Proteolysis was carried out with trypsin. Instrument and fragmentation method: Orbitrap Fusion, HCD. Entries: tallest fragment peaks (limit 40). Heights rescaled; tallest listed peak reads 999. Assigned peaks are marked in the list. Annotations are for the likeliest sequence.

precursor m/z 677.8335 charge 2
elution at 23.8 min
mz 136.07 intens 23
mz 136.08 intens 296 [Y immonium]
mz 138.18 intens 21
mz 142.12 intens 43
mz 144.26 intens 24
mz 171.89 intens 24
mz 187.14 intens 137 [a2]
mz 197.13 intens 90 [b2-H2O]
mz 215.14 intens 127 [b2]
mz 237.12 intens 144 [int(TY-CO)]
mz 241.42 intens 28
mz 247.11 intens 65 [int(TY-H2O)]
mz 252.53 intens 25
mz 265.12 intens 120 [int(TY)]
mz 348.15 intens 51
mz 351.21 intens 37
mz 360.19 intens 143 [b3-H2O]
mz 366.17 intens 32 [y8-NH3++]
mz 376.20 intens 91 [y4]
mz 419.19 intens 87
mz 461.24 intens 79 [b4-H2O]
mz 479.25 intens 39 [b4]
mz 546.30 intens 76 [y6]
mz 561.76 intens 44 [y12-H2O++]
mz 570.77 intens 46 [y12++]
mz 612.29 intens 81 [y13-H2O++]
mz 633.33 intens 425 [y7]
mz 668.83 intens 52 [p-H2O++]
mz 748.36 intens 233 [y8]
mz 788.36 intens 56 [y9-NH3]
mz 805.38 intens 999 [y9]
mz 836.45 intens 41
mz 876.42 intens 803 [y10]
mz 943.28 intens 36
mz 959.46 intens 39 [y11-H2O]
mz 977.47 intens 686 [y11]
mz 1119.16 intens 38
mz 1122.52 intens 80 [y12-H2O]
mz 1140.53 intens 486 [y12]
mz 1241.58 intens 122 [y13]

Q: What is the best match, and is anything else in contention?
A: ITYTAGN[Deamidated]SGLGSGR
Estimated probability: 99%

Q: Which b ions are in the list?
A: b2 and b4.

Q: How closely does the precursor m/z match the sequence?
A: Theory gives m/z 677.8335; the error is then 0.0 ppm.